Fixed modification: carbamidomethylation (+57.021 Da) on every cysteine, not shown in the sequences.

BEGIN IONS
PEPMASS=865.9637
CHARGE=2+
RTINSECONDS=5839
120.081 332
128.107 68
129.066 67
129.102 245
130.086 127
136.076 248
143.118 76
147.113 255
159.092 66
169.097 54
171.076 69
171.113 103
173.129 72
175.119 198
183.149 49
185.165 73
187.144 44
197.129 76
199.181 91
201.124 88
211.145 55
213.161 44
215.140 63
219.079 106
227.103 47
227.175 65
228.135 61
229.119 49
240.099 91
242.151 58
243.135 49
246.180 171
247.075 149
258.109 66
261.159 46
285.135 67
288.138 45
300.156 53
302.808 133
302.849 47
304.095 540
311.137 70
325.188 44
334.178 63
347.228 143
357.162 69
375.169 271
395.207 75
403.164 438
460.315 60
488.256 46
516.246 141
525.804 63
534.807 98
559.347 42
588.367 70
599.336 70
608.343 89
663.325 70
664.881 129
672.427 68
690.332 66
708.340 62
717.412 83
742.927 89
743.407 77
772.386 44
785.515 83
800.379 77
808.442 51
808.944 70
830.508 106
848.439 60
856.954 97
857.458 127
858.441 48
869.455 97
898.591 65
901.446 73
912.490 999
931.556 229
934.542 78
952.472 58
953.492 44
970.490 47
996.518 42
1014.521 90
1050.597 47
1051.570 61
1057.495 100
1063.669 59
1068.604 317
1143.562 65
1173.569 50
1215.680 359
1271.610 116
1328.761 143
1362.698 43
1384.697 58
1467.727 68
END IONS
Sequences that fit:
1. DMGVIFHTIEQLTVK (0.99)
Mass error: +3.2 ppm | Explained intensity: 62% | Cleavages seen: 14 of 14 | Protein match: Rho guanine nucleotide exchange factor 11 (Arhgef11, Q68FM7) | Precursor neutral mass: 1729.913 Da
Fragment ions: [(147.113, "y(1) +K"), (246.180, "y(2) +V"), (347.228, "y(3) +T"), (460.315, "y(4) +L"), (588.367, "y(5) +Q"), (717.412, "y(6) +E"), (830.508, "y(7) +I"), (931.556, "y(8) +T"), (1068.604, "y(9) +H"), (534.807, "y(9)(2+)"), (1215.680, "y(10) +F"), (608.343, "y(10)(2+)"), (1328.761, "y(11) +I"), (664.881, "y(11)(2+)"), (742.927, "y(13)(2+) +GV"), (808.442, "y(14)(2+) +M"), (247.075, "b(2) +DM"), (304.095, "b(3) +G"), (403.164, "b(4) +V"), (516.246, "b(5) +I"), (663.325, "b(6) +F"), (800.379, "b(7) +H"), (1014.521, "b(9) +TI"), (1143.562, "b(10) +E"), (1271.610, "b(11) +Q"), (1384.697, "b(12) +L"), (129.102, "y(1)-H2O"), (130.086, "y(1)-NH3"), (1050.597, "y(9)-H2O"), (1051.570, "y(9)-NH3"), (525.804, "y(9)-H2O(2+)"), (599.336, "y(10)-H2O(2+)"), (1467.727, "b(13)-H2O"), (219.079, "a(2)"), (375.169, "a(4)"), (488.256, "a(5)"), (772.386, "a(7)"), (856.954, "precursor-H2O(2+)"), (857.458, "precursor-NH3(2+)"), (173.129, "internal-TV-CO"), (185.165, "internal-VI-CO"), (187.144, "internal-TI-CO"), (197.129, "internal-TI-H2O"), (201.124, "internal-TV"), (213.161, "internal-VI"), (215.140, "internal-TI"), (240.099, "internal-EQ-H2O"), (242.151, "internal-QL"), (243.135, "internal-IE"), (258.109, "internal-EQ"), (261.159, "internal-IF"), (285.135, "internal-FH"), (288.138, "internal-MGV"), (120.081, "imm. F"), (808.944, "y(14)(2+) iso1")]

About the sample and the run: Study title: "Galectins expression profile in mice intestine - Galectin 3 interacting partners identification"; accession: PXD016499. The specimen is from Mus musculus. Sample details: strain: C57BL/6; material: jejunum enterocytes. The protease here was trypsin. Fragmentation was done with HCD.